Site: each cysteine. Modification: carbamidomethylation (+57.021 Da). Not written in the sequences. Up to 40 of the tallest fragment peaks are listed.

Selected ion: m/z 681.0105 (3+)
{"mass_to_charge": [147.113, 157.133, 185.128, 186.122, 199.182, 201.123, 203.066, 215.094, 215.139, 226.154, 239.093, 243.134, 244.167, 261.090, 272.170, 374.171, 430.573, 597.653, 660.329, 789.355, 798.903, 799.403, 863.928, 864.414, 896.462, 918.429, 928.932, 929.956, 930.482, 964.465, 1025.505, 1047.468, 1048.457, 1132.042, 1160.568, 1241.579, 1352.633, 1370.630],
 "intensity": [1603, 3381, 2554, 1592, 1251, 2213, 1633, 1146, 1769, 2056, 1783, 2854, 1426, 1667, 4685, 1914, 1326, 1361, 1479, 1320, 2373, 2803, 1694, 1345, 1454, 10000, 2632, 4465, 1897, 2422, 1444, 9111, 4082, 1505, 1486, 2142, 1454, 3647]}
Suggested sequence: IAMELIESEEDSKYQKK [90%]
Modified residues: none | Chemical formula: C88H145N21O32S | Monoisotopic mass: 2040.0085 Da | Bonds covered: 8 of 16 | Protein: HEAT repeat domain-containing protein (BATR1942_06800, A0ABN3ZCR8) | Precursor neutral mass: 2040.010 Da | Residues the ladder does not order: M3-E4, S8-E9, D11-K16
Ion assignments: 147.113 y1, 157.133 a2, 185.128 b2, 374.171 MEL internal, 798.903 y13(2+), 799.403 y13(2+)+i, 896.462 y7, 928.932 y15(2+), 964.465 y16(2+), 1025.505 y8, 1241.579 y10, 1352.633 y11-H2O, 1370.630 y11

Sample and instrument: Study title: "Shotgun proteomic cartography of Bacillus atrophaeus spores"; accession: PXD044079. The origin of the sample is Bacillus atrophaeus ATCC 9372. Sample details: strain: ATCC 9372; material: spores; extract: SDS-PAGE single band, trypsin digest. The proteins had been digested by trypsin. The experiment used Q Exactive HF as its mass spectrometer.